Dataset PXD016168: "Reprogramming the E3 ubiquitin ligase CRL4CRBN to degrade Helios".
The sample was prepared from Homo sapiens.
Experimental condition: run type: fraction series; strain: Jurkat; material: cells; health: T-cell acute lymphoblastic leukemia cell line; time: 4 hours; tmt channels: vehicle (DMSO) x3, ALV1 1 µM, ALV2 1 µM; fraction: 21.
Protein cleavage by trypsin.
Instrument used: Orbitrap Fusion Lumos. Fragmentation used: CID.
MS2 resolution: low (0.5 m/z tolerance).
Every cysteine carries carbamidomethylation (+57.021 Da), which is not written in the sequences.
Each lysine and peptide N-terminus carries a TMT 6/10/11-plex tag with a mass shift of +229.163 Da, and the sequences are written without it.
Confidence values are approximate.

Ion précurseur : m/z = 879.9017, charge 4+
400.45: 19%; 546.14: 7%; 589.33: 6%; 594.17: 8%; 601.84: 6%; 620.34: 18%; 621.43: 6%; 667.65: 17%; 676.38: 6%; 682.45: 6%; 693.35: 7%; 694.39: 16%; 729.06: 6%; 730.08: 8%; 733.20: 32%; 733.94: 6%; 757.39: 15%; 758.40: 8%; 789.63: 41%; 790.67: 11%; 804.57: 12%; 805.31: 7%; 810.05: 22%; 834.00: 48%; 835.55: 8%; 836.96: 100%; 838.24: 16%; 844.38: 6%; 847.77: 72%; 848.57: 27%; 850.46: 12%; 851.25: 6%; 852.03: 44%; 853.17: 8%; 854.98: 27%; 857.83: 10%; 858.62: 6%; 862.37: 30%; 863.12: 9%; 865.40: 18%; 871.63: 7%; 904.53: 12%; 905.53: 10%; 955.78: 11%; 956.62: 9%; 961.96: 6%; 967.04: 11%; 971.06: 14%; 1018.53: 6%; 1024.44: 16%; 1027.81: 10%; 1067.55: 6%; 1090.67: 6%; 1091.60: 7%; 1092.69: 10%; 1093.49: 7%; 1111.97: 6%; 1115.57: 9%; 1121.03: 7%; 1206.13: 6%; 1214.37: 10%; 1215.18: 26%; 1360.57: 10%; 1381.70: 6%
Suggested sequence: KPDINCFMIGCDNCNEWFHGDCIR [90%]
Modified residues: only the fixed ones
Formula: C144[13C]8H228N40[15N]2O44S5
Monoisotopic mass: 3515.5707 Da
Precursor mass error: +2.0 ppm
Matched intensity: 23%
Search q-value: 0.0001
From protein: CXXC-type zinc finger protein 1 (CXXC1, Q9P0U4)
Protein's organism: Homo sapiens
Observed mass: 3515.578 Da
Peak assignments:
400.45: 19% b3++; 546.14: 7% n/a; 589.33: 6% n/a; 594.17: 8% b6++; 601.84: 6% n/a; 620.34: 18% y5; 621.43: 6% y5 13C; 667.65: 17% b7++ or y10++; 676.38: 6% n/a; 682.45: 6% n/a; 693.35: 7% n/a; 694.39: 16% n/a; 729.06: 6% n/a; 730.08: 8% n/a; 733.20: 32% b8++; 733.94: 6% n/a; 757.39: 15% y6; 758.40: 8% y6 13C; 789.63: 41% b9++; 790.67: 11% n/a; 804.57: 12% y12++; 805.31: 7% n/a; 810.05: 22% n/a; 834.00: 48% n/a; 835.55: 8% n/a; 836.96: 100% n/a; 838.24: 16% n/a; 844.38: 6% n/a; 847.77: 72% n/a; 848.57: 27% n/a; 850.46: 12% n/a; 851.25: 6% n/a; 852.03: 44% n/a; 853.17: 8% n/a; 854.98: 27% n/a; 857.83: 10% n/a; 858.62: 6% n/a; 862.37: 30% n/a; 863.12: 9% n/a; 865.40: 18% n/a; 871.63: 7% n/a; 904.53: 12% y7; 905.53: 10% n/a; 955.78: 11% b12++; 956.62: 9% n/a; 961.96: 6% n/a; 967.04: 11% n/a; 971.06: 14% n/a; 1018.53: 6% n/a; 1024.44: 16% n/a; 1027.81: 10% n/a; 1067.55: 6% n/a; 1090.67: 6% y8; 1091.60: 7% n/a; 1092.69: 10% y17++ or b14++; 1093.49: 7% n/a; 1111.97: 6% n/a; 1115.57: 9% n/a; 1121.03: 7% n/a; 1206.13: 6% n/a; 1214.37: 10% b16++; 1215.18: 26% n/a; 1360.57: 10% n/a; 1381.70: 6% n/a